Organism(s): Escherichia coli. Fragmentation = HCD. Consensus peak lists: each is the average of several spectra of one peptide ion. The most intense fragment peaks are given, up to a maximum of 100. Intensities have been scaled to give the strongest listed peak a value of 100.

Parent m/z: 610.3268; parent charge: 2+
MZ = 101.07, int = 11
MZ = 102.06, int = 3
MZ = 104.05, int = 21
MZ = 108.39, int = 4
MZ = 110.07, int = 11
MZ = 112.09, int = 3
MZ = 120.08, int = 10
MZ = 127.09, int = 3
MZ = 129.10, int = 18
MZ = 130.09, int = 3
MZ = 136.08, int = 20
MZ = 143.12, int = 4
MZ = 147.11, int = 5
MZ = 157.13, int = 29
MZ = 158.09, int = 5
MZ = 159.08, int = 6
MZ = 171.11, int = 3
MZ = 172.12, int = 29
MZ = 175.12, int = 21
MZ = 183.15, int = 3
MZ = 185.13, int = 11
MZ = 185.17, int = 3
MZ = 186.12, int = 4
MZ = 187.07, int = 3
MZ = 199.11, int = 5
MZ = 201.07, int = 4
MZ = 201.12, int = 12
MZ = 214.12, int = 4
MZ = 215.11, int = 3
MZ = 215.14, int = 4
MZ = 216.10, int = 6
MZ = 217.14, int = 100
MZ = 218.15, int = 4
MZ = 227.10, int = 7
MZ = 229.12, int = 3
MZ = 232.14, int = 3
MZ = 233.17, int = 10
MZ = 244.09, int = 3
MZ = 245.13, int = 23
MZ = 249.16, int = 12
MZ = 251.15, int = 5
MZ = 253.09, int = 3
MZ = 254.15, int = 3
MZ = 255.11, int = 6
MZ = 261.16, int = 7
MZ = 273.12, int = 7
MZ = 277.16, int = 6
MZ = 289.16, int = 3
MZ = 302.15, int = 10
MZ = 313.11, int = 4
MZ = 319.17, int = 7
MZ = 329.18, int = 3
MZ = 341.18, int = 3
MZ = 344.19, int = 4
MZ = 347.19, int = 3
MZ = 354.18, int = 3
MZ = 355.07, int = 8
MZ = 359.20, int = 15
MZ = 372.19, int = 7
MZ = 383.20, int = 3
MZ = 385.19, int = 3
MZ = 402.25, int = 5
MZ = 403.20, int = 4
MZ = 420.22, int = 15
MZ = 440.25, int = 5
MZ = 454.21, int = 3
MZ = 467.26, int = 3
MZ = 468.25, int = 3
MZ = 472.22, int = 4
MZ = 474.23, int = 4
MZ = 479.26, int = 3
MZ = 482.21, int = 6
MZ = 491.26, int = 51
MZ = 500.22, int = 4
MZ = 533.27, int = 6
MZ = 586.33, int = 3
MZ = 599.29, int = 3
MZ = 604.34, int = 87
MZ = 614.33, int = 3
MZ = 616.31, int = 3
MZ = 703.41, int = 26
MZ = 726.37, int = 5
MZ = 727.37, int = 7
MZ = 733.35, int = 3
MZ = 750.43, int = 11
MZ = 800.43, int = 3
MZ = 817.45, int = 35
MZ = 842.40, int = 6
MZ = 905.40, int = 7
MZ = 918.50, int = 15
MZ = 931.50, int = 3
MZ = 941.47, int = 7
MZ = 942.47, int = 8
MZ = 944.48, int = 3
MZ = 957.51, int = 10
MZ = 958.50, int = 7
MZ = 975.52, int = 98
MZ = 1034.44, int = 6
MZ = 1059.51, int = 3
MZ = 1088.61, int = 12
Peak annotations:
* 104.05 = Imm-M
* 112.09 = Imm-R-NH3
* 143.12 = internal LG-CO
* 157.13 = internal IA-CO
* 158.09 = y1-NH3
* 159.08 = internal GT
* 171.11 = internal LG
* 175.12 = y1
* 185.13 = internal IA
* 186.12 = internal NV-CO
* 214.12 = internal NV
* 215.11 = y2-NH3
* 216.10 = internal TN
* 217.14 = a2
* 232.14 = y2
* 245.13 = b2
* 255.11 = internal GTN-H2O
* 273.12 = internal GTN
* 302.15 = b3
* 319.17 = y3
* 372.19 = internal GTNV
* 385.19 = b4-H2O
* 403.20 = b4
* 420.22 = y4
* 474.23 = y5-NH3
* 479.26 = y10-H2O^2
* 491.26 = y5
* 500.22 = b5-NH3
* 586.33 = y6-H2O
* 599.29 = b6-NH3
* 604.34 = y6
* 616.31 = b6
* 703.41 = y7
* 800.43 = b8
* 817.45 = y8
* 918.50 = y9
* 957.51 = y10-H2O
* 958.50 = y10-NH3
* 975.52 = y10
* 1088.61 = y11
Putative peptide: MLGTNVIATSGR, very high, 99%
PTMs: none
Molecular formula: C50H90N16O17S
Matched intensity: 65%
Backbone bonds with an ion: 11 of 11
Order taken from the database: none